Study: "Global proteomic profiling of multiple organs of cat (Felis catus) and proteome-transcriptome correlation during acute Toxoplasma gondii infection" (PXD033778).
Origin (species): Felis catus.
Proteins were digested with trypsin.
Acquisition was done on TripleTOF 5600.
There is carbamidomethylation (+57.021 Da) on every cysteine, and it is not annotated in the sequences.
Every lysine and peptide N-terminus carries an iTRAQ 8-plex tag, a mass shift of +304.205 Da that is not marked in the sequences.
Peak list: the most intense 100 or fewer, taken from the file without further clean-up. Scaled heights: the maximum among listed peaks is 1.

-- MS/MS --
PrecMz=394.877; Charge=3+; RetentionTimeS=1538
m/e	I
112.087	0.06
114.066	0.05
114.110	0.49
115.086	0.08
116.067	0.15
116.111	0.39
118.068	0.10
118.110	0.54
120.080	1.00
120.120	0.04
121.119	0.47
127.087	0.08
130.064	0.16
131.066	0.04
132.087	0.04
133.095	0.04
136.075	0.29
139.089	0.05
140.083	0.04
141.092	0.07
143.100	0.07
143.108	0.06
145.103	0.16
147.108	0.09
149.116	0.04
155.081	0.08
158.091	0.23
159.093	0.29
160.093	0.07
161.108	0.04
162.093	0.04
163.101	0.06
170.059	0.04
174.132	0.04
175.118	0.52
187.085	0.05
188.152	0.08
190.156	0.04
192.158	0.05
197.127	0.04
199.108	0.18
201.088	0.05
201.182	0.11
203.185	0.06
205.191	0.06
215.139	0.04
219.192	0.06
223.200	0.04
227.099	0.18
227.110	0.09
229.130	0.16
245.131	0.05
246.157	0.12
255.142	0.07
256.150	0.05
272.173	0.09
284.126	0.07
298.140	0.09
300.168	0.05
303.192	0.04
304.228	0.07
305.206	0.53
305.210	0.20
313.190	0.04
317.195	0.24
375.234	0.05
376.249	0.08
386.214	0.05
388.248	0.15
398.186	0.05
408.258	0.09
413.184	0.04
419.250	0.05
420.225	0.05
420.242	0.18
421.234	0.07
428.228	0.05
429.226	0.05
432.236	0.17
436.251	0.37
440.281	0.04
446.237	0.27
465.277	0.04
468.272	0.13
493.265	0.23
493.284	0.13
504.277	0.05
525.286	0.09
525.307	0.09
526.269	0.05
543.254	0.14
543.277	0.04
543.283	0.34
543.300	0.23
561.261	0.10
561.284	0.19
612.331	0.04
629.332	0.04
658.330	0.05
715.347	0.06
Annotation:
ion	m/z
y1 +R	175.118
y2 +A	246.157
y3 +A	317.195
y4 +E	446.237
y5 +P	543.283
b1 +M	436.251
b2 +G	493.265
y1-NH3	158.091
y2-NH3	229.130
y3-NH3	300.168
y4-H2O	428.228
y5-H2O	525.286
y5-NH3	526.269
a1	408.258
a2	465.277
int. PEA	298.140
imm. R-NH3	112.087
intact tag	305.210
reporter	114.110
reporter	116.111
reporter	118.110
reporter	120.120
reporter	121.119
Rank 1: MGFPEAAR 99%
Molecular formula: C45[13C]7H83N14[15N]O14S
Share of listed intensity explained: 40%
Bond coverage: 7 of 7
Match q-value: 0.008
From protein: Sterol carrier protein 2 (SCP2, A0ABI7ZBT2)
Protein positions: 423-430
Observed mass: 1181.609 Da
Stretches of unproven order: none